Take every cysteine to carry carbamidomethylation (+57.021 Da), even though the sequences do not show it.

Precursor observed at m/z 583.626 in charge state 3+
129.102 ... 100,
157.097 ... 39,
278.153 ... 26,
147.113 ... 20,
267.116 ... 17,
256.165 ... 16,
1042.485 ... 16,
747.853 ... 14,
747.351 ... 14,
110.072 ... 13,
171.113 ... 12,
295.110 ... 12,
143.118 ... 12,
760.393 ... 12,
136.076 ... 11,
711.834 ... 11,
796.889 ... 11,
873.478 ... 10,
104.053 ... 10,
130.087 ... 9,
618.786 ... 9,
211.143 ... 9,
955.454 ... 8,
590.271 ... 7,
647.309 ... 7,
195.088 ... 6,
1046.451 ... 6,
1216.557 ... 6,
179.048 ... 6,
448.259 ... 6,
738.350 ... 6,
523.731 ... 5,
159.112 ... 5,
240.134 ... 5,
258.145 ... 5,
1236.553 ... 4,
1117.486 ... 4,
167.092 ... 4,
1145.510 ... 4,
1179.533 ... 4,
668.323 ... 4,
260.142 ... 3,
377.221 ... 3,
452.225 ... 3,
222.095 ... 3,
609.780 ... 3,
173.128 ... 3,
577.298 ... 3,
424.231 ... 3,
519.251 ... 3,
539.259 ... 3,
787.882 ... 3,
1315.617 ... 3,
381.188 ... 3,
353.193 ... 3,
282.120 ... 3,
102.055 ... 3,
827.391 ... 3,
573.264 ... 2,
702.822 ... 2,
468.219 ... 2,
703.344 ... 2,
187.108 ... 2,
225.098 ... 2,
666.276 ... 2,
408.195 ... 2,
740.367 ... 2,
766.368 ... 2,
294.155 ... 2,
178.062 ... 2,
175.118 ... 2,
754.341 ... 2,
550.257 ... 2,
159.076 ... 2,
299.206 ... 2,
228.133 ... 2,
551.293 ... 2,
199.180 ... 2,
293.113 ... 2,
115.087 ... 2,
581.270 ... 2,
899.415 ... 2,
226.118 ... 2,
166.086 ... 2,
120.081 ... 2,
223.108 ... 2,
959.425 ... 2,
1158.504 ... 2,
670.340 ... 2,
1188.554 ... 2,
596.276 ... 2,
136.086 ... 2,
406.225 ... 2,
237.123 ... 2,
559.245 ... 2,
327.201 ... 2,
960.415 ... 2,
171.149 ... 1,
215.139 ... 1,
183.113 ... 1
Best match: GVVASVGHSGASYEAVMK
Match probability: 99%
Formula: C75H121N21O25S
Bonds covered: 15 of 17
Observed mass: 1747.856 Da
Order not fixed by the main ion series: G1-V2, G10-A11
Ion assignments: 147.113 [y1], 278.153 [y2], 377.221 [y3], 448.259 [y4], 577.298 [y5], 740.367 [y6], 827.391 [y7], 955.454 [y9], 1042.485 [y10], 1179.533 [y11], 590.271 [y11^2+], 1236.553 [y12], 618.786 [y12^2+], 668.323 [y13^2+], 711.834 [y14^2+], 747.351 [y15^2+], 796.889 [y16^2+], 157.097 [b2], 256.165 [b3], 327.201 [b4], 130.087 [y1-NH3], 260.142 [y2-H2O], 581.270 [y11-H2O^2+], 609.780 [y12-H2O^2+], 702.822 [y14-H2O^2+], 738.350 [y15-H2O^2+], 787.882 [y16-H2O^2+], 129.102 [a2], 299.206 [a4], 143.118 [internal VA-CO], 159.076 [internal AS], 159.112 [internal SV-CO], 167.092 [internal GH-CO], 171.113 [internal VA], 187.108 [internal SV], 195.088 [internal GH], 225.098 [internal HS], 240.134 [internal VAS-H2O], 258.145 [internal VAS], 282.120 [internal GHS], 293.113 [internal YE], 294.155 [internal VGH], 381.188 [internal SVGH], 102.055 [Imm-E], 104.053 [Imm-M], 110.072 [Imm-H], 136.076 [Imm-Y], 747.853 [y15^2+ M+1]

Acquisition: Protein cleavage by trypsin. Precursors were fragmented using HCD; instrument: Q Exactive HF.